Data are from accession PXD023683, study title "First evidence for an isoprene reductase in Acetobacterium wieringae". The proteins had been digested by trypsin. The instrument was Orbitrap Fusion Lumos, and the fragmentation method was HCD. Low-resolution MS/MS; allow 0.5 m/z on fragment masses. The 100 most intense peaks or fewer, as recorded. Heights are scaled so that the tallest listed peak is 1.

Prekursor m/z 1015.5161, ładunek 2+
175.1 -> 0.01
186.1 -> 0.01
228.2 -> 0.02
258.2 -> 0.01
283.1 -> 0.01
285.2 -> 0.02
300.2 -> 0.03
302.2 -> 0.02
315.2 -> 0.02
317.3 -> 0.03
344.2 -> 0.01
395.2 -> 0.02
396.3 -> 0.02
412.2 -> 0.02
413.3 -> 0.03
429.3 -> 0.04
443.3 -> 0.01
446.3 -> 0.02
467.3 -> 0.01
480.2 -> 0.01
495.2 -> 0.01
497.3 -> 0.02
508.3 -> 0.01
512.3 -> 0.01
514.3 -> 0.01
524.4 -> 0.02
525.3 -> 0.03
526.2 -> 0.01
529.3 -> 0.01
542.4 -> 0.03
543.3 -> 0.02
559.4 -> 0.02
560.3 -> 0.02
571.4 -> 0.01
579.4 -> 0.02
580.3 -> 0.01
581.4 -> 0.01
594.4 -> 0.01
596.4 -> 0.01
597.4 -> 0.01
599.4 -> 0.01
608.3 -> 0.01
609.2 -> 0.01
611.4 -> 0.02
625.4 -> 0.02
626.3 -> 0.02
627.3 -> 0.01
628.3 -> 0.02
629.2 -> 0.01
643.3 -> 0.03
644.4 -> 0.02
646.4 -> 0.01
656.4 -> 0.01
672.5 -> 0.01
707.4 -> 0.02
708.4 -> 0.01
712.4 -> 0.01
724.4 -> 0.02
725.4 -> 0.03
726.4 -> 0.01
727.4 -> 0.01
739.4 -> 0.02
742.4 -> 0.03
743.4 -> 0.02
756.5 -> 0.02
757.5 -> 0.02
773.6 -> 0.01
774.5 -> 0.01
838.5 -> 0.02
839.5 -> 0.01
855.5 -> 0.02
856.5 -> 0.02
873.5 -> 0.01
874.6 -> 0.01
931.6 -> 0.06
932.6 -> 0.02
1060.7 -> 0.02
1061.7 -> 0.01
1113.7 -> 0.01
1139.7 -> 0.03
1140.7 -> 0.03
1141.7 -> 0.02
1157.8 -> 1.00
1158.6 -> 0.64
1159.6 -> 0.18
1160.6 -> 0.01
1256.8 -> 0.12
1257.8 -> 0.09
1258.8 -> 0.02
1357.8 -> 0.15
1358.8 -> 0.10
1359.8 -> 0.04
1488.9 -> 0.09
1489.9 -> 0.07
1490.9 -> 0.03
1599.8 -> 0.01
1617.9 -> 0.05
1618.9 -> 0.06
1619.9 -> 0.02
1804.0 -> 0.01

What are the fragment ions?
317.3 y3+ | 446.3 y4+ | 559.4 y5+ | 931.6 y9+ | 1157.8 y11+ | 1256.8 y12+ | 1357.8 y13+ | 1488.9 y14+ | 1617.9 y15+ | 285.2 b3+ | 413.3 b4+ | 300.2 y3-NH3+ | 429.3 y4-NH3+ | 395.2 b4-H2O+ | 396.3 b4-NH3+ | 525.3 b5-NH3+ | 756.5 b7-H2O+ | 855.5 b8-H2O+ | 932.6 y9+ isotope | 1158.6 y11+ isotope | 1489.9 y14+ isotope | 1618.9 y15+ isotope

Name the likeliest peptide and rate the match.
1) INGQEMTVPEGTTILEAAR, probability 0.99

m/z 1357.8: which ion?
That's y13+ at m/z 1357.8, in other words the last 13 residues (TVPEGTTILEAAR), charge 1+.

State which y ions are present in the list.
y3, y4, y5, y9, y11, y12, y13, y14 and y15.

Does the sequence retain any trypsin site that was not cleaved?
No.